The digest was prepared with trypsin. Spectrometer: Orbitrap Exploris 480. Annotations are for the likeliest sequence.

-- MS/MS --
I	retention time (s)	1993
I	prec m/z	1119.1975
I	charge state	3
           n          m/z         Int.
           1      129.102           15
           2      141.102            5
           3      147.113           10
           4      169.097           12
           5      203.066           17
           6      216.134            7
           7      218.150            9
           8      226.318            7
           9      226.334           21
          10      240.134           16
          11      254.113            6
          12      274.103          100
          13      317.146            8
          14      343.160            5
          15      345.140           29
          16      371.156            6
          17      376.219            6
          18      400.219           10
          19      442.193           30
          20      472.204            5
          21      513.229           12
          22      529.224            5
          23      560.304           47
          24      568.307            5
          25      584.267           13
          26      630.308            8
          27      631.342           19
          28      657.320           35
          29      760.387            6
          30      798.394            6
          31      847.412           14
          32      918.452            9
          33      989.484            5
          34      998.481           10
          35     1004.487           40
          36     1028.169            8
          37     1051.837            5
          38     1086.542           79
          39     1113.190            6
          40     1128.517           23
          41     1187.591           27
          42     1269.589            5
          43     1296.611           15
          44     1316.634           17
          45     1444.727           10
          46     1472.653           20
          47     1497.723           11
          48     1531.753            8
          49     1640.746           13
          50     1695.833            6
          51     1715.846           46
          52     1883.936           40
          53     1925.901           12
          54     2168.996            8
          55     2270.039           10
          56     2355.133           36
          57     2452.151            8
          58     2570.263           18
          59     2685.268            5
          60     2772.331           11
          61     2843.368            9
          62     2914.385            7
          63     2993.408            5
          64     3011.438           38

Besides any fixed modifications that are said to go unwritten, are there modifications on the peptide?
Modifications to report: none.

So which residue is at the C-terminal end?
Lysine (K).

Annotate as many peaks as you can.
y1 +K 147.113 | y2 +A 218.150 | y4 +SA 376.219 | y6 +PS 560.304 | y7 +A 631.342 | y8 +E 760.387 | y9 +S 847.412 | y10 +A 918.452 | y11 +A 989.484 | y12 +P 1086.542 | y13 +T 1187.591 | y14 +E 1316.634 | y15 +K 1444.727 | y16 +S 1531.753 | y18 +PS 1715.846 | y20 +PA 1883.936 | y25 2355.133 | y27 +SK 2570.263 | y28 +D 2685.268 | y29 +S 2772.331 | y30 +A 2843.368 | y31 +A 2914.385 | y32 +P 3011.438 | y33+++ +A 1028.169 | y34+++ +A 1051.837 | b2 +SD 203.066 | b3 +A 274.103 | b4 +A 345.140 | b5 +P 442.193 | b6 +A 513.229 | b7 +A 584.267 | b16 1472.653 | b18 +PA 1640.746 | b23 2168.996 | b24 +T 2270.039 | y1-H2O 129.102 | y21-NH3++ 998.481 | y32-H2O 2993.408 | y32-NH3++ 1497.723 | a4 317.146 | precursor-H2O+++ 1113.190 | int(AP-CO) 141.102 | int(AP) 169.097 | int(SK) 216.134 | int(AAP) 240.134 | int(PSSA) 343.160 | int(SKPS) 400.219 | int(PSSAE) 472.204 | int(PAASDS) 529.224 | int(PAPSSK) 568.307 | int(PSSKET) 630.308

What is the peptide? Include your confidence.
SDAAPAASDSKPSSAEPAPSSKETPAASEAPSSAAK
Posterior probability: 0.99
Competing matches: none